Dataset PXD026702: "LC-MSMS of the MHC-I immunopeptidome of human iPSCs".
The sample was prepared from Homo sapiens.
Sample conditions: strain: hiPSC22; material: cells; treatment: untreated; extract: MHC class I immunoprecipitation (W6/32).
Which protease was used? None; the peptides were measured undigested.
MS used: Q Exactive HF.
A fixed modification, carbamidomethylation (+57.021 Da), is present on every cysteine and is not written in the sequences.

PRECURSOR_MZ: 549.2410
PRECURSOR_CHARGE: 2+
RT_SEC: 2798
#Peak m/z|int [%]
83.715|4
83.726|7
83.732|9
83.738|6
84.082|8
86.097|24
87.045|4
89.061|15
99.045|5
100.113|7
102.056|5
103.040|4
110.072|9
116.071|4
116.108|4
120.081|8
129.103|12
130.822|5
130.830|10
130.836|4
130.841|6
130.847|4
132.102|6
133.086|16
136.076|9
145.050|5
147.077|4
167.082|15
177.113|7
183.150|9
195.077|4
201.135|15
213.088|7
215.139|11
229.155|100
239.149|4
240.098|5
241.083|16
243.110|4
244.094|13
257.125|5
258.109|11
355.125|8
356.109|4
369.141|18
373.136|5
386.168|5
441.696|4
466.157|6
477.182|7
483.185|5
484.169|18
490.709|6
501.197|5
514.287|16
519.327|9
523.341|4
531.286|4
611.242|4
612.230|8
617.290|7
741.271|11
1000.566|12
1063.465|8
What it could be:
- TEDHEEAGPL - 0.99
Backbone bonds with an ion: 5 of 9
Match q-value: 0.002
Protein: Transmembrane protein 59 (TMEM59, Q9BXS4)
Protein positions: 303-312
Order not fixed by the main ion series: T1-H4, A7-G8
Annotated peaks: y1 (132.102), y2 (229.155), b4 (483.185), b5 (612.230), b6 (741.271), b2-H2O (213.088), int(EAG-H2O) (240.098), int(EAG) (258.109), immonium L/I (86.097), immonium E (102.056), immonium H (110.072)